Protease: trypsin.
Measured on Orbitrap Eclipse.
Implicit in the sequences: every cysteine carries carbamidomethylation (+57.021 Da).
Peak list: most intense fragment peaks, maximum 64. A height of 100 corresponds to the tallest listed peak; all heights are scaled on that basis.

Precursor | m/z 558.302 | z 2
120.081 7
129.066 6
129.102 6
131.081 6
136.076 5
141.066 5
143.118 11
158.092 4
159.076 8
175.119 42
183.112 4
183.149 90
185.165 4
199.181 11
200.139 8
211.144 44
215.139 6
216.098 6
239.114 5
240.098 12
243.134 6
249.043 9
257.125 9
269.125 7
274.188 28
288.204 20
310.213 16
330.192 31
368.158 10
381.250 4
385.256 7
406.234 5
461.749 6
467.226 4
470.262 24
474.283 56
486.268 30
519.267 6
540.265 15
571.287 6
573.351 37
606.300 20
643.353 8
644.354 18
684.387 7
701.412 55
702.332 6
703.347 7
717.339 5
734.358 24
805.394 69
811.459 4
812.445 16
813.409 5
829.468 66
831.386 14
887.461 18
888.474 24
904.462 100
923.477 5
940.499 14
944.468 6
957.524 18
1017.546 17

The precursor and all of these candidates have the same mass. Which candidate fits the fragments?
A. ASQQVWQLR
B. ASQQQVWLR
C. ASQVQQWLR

Answer B: ASQQQVWLR. The number of matched b and y ions is 6 for A, 8 for B and 6 for C.

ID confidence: almost certain, 99%
Fragment matches: 131.081 (a2); 141.066 (b2-H2O); 158.092 (y1-NH3); 159.076 (b2); 175.119 (y1); 269.125 (b3-H2O); 288.204 (y2); 474.283 (y3); 573.351 (y4); 684.387 (y5-NH3); 701.412 (y5); 812.445 (y6-NH3); 829.468 (y6); 923.477 (b8-H2O); 940.499 (y7-NH3); 957.524 (y7)